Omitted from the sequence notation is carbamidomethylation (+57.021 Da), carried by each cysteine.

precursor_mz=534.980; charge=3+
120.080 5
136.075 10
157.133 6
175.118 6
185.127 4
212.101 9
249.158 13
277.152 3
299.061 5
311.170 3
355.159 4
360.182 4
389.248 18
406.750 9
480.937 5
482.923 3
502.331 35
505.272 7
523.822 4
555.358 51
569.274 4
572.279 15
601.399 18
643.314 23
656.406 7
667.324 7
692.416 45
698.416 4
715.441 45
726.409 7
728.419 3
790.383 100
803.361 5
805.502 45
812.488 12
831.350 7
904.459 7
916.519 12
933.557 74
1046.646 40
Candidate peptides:
1. LADGSLLQIHPLGLR: confident
Elemental formula: C72H123N21O20
Explained intensity: 40%
Bond coverage: 7 of 14
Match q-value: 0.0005
Neutral mass: 1601.918 Da
Stretches of unproven order: L1-A2, D3-L6, P11-L14
Peak annotations: 175.12 = y1; 555.36 = y5; 692.42 = y6; 805.50 = y7; 933.56 = y8; 1046.65 = y9; 523.82 = y9(2+); 185.13 = b2; 157.13 = a2

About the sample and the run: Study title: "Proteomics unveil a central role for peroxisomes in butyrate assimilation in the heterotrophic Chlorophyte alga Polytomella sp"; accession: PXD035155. This one is from Polytomella sp. SAG 198.80. The study asks which metabolic pathways let the non-photosynthetic green alga Polytomella sp. assimilate butyrate, a volatile fatty acid found in dark fermentation effluents. Cells were grown on acetate or butyrate at 1 gC/L, sampled in exponential phase and compared by label-free quantitative proteomics, with three biological replicates per carbon source. Recorded for this sample: strain: SAG 198.80; material: cells; medium: HAP medium with acetate (1 gC/L); time: exponential growth phase. Enzymatic digestion was performed using trypsin. Mass spectrometer: Q Exactive HF.